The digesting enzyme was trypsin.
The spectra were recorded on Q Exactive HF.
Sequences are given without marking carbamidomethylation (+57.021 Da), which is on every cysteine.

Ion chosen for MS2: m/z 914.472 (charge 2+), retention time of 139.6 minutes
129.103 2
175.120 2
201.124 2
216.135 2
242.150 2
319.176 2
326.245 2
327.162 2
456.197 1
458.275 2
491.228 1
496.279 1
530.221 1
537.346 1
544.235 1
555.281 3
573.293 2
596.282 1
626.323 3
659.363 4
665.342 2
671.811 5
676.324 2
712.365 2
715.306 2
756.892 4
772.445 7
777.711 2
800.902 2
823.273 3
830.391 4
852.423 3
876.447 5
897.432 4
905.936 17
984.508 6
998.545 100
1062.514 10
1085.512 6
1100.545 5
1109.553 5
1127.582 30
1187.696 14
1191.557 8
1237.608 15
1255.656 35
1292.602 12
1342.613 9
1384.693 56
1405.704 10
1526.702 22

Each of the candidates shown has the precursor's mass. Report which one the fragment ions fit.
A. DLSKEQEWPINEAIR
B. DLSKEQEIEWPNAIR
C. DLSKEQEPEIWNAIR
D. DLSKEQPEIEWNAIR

The answer is DLSKEQEPEIWNAIR, option C. Matched b and y fragment ions: 8 for A, 8 for B, 10 for C and 7 for D.

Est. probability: 0.99
Fragment ions: 175.120 y_1; 659.363 y_5; 772.445 y_6; 998.545 y_8; 1127.582 y_9; 1255.656 y_10; 1384.693 y_11; 756.892 y_12++; 573.293 b_5; 830.391 b_7; 555.281 b_5-H2O; 201.124 a_2; 905.936 p-NH3++; 216.135 int SK